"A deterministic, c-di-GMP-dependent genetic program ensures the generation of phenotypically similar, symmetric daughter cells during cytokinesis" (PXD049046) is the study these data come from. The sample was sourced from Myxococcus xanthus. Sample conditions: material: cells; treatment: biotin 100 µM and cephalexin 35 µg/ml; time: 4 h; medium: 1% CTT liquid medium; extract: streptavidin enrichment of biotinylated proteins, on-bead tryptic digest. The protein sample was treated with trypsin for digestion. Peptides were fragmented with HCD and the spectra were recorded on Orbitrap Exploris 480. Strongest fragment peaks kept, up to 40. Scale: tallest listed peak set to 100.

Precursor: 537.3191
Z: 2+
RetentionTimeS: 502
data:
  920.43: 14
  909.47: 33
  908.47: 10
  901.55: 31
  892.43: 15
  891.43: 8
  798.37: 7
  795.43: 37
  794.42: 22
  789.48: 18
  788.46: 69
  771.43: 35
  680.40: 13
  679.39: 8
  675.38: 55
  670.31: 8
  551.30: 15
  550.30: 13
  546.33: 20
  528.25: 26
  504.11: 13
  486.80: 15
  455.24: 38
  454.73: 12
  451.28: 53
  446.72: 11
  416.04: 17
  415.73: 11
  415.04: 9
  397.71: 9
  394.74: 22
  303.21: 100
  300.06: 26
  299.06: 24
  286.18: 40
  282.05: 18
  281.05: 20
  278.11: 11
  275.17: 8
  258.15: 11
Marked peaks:
303.21 → y2
546.33 → y4
675.38 → y5
788.46 → y6
394.74 → y6++
901.55 → y7
451.28 → y7++
486.80 → y8++
286.18 → b3
771.43 → b7
258.15 → int EK
Shortlist:
1. TAIIEKDKR [99%]
PTMs: none
Chemical formula: C46H84N14O15
Monoisotopic mass: 1072.6241 Da
Error: -0.4 ppm
Explained intensity: 49%
Cleavages seen: 6 of 8
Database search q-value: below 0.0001
Precursor neutral mass: 1072.624 Da
Order not fixed by the main ion series: K6-D7, K8-R9